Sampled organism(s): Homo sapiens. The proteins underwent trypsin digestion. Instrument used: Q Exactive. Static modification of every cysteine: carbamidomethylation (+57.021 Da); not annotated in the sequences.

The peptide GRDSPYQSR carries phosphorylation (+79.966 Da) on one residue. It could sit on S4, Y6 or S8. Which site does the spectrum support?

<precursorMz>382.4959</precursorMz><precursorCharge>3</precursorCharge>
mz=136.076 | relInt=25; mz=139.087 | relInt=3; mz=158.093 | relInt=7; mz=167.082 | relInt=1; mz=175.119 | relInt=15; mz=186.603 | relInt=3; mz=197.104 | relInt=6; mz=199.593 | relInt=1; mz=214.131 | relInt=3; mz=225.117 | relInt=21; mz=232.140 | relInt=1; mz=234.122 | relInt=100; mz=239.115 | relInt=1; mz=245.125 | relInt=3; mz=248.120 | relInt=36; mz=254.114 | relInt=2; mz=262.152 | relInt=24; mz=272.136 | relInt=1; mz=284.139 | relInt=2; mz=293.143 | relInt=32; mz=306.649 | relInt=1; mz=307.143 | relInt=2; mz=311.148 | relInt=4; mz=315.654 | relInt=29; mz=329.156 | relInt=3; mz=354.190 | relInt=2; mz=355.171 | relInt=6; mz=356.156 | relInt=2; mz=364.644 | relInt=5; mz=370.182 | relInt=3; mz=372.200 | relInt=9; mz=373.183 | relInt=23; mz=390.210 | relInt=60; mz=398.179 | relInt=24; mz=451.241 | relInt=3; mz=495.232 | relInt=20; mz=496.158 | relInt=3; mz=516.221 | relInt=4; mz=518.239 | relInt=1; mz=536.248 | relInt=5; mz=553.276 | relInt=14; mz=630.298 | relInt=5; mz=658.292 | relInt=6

The fragment evidence, b4 at 496.158 and y4 at 553.276, agrees with S4 but not with Y6. y2 at 262.152, y3 at 390.210 and y4 at 553.276: consistent with S4, not with S8. The site is S4, that is, GRDS[Phospho]PYQSR.

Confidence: 0.99
Interpreted peaks: 136.076 (imm(Y)), 158.093 (y1-NH3), 175.119 (y1), 186.603 (y3-H2O²⁺), 197.104 (b2-NH3), 199.593 (b4-H3PO4²⁺), 214.131 (b2), 245.125 (y2-NH3), 248.120 (b5-H3PO4²⁺), 262.152 (y2), 272.136 (internal RD), 311.148 (b3-H2O), 329.156 (b3), 372.200 (y3-H2O), 373.183 (y3-NH3), 390.210 (y3), 398.179 (b4-H3PO4), 495.232 (b5-H3PO4), 496.158 (b4), 536.248 (y4-NH3), 553.276 (y4), 658.292 (b6-H3PO4)